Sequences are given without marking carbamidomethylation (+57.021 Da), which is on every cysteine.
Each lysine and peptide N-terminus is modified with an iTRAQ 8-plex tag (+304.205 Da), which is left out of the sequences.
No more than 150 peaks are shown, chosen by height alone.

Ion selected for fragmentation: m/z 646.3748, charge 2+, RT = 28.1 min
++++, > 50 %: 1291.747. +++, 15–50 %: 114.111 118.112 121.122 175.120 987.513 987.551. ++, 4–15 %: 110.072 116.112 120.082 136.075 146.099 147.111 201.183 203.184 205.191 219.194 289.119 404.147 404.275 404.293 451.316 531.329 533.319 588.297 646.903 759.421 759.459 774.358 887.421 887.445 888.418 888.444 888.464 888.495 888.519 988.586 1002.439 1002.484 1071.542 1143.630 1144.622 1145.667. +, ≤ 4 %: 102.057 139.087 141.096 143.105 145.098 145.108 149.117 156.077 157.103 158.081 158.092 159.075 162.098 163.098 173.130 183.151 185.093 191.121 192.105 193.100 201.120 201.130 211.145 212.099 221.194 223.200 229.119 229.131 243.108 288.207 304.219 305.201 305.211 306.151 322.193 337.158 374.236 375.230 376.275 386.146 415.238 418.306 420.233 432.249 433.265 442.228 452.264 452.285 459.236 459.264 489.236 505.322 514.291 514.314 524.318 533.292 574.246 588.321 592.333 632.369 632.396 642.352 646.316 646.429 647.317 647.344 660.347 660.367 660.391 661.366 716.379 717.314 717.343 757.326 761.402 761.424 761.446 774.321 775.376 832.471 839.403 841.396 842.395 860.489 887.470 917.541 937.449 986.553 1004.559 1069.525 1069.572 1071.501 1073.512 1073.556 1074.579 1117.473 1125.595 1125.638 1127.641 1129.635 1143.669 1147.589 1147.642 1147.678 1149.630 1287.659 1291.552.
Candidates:
1. VEVEVGSLR (99%)
Mods: only the fixed ones
Chemical formula: C49[13C]7H98N15[15N]O18
Precursor error: -7.7 ppm
Protein: Nicotinate-nucleotide pyrophosphorylase [carboxylating] (QPRT, A0ABI8AAB2)
Taxon: Felis catus
Measured neutral mass: 1290.735 Da
Order taken from the database: none
Peak labels:
114.11,tag reporter
116.11,tag reporter
118.11,tag reporter
121.12,tag reporter
158.09,y1-17
175.12,y1
288.21,y2
305.21,tag ion
375.23,y3
404.28,b1
415.24,y4-17
432.25,y4
505.32,a2
514.29,y5-17
531.33,y5
533.32,b2
632.40,b3
642.35,y6-18
660.37,y6
759.42,y7
761.42,b4
860.49,b5
888.46,y8
917.54,b6
986.55,b7-18
1004.56,b7
1291.75,parent

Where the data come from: The sample is from Felis catus. Conditions of this sample: time: 7 days post-infection. The sample was digested using trypsin. Instrument used: TripleTOF 5600.